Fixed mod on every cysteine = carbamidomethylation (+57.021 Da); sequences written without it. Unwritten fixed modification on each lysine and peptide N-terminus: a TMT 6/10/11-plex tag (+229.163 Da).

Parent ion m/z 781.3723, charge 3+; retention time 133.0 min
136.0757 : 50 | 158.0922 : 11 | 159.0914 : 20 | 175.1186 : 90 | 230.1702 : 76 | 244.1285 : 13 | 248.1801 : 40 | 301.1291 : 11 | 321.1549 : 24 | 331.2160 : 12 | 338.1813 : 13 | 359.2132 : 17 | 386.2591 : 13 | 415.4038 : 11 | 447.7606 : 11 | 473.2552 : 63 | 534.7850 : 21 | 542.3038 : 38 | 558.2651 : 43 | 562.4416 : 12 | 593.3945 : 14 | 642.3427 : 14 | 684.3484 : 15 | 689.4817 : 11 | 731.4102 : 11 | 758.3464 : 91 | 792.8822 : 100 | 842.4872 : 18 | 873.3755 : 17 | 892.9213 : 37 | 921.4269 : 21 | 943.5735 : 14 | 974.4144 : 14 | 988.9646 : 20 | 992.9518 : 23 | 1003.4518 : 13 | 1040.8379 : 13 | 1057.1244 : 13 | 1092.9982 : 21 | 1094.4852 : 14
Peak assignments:
175.1186	y1
338.1813	y2
558.2651	y4
758.3464	y6
873.3755	y7
974.4144	y8
359.2132	b1
473.2552	b2
684.3484	b4
534.7850	b7++
792.8822	b11++
892.9213	b13++
921.4269	b14++
158.0922	y1-NH3
321.1549	y2-NH3
331.2160	a1
301.1291	int(NW)
136.0757	Y immonium
159.0914	W immonium
230.1702	tag ion
First choice: ENPNLRDNWTDAEGYYR
Assignment confidence: almost certain
Modified residues: only the fixed ones | Elemental formula: C99[13C]4H149N28[15N]O34 | Calculated mass: 2341.0926 Da | Matched intensity: 69% | Cleavages seen: 11 of 16 | Protein: Serine/threonine-protein kinase PRP4 homolog (PRP4K, Q13523) | Location: 660-676 | Organism: Homo sapiens | Precursor neutral mass: 2341.095 Da | Order taken from the database: P3-N4, L5-D7, N8-W9, A12-E13

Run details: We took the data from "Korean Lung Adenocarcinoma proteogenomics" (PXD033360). The sample was obtained from Homo sapiens. Conditions of this sample: material: lung tissue; clinical group: never-smoker lung adenocarcinoma without EGFR or ALK alteration; extract: tryptic peptides, high-pH reversed-phase fraction, global proteome; fraction: 14. Cleavage enzyme: trypsin. The instrument in this experiment was Q Exactive; ions were fragmented by HCD.